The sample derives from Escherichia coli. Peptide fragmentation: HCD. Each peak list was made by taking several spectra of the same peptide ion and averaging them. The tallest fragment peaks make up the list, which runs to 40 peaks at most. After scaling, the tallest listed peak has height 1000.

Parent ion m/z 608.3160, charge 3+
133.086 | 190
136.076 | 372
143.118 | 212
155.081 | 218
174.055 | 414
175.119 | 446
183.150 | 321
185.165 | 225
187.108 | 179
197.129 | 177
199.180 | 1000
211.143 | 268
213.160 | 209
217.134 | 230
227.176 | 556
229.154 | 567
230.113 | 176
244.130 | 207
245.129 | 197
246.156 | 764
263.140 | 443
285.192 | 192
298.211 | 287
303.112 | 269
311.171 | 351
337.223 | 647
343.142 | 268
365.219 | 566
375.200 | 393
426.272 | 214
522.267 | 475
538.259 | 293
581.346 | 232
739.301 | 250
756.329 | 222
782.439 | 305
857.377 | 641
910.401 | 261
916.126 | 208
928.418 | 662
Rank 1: LLAAGIGDALATW(triox)FEAR (0.99)
Modifications: trioxidation on W13
Fragment matches:
a_2 199.180
y_2 246.156
y_7 928.418
y_6 857.377
b_2 227.176
y_4 522.267
y_1 175.119
y_3 375.200
b_9 782.439
b_3 298.211
y_7-H2O 910.401
y_5-NH3 739.301
y_5 756.329
b_5 426.272